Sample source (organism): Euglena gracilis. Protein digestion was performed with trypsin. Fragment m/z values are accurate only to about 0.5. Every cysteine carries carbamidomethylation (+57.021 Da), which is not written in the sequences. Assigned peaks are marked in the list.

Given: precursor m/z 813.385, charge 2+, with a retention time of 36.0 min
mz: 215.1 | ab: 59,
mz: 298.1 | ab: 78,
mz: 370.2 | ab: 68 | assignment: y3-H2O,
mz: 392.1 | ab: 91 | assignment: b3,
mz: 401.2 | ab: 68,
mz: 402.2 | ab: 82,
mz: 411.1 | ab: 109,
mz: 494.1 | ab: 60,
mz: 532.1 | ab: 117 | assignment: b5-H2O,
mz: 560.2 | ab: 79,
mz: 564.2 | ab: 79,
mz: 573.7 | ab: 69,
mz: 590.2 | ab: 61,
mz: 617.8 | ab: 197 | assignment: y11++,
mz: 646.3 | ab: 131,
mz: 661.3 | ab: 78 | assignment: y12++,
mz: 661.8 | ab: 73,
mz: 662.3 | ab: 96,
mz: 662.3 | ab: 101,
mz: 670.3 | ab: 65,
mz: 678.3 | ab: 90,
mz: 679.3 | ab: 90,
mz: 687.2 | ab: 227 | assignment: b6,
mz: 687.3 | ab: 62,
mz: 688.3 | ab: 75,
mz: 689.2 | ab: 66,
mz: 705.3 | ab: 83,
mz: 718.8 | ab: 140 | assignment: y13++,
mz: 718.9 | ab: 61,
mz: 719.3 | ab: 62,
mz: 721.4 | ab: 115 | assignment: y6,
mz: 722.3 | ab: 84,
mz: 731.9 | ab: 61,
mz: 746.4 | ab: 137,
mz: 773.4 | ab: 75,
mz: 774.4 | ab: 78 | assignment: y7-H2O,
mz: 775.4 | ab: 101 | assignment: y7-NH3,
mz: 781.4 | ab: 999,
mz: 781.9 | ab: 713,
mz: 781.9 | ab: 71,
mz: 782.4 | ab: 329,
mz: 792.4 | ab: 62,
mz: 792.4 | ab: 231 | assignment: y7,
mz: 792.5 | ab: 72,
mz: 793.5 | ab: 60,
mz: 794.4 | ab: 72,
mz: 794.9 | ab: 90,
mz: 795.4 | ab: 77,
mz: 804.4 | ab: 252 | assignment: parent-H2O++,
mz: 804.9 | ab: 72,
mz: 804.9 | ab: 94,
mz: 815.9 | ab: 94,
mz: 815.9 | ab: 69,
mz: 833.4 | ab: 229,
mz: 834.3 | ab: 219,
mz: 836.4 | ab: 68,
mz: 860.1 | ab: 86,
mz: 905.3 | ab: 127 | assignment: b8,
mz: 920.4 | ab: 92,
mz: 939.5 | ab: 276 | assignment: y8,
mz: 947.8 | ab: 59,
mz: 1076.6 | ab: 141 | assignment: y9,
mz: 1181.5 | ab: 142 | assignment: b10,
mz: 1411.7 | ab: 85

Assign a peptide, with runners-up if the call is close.
[Acetyl]-M[Oxidation]DSTGHFAYLGQLK [99%]

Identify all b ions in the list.
b3, b6, b8 and b10.

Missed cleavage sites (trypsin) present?
Count: 0.

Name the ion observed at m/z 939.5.
The ion y8 gives the peak at m/z 939.5; it corresponds to the last 8 residues (FAYLGQLK), charge 1+.

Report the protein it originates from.
40S small subunit ribosomal protein RACK1 (A0A7L5NWI3), residues 1 to 14.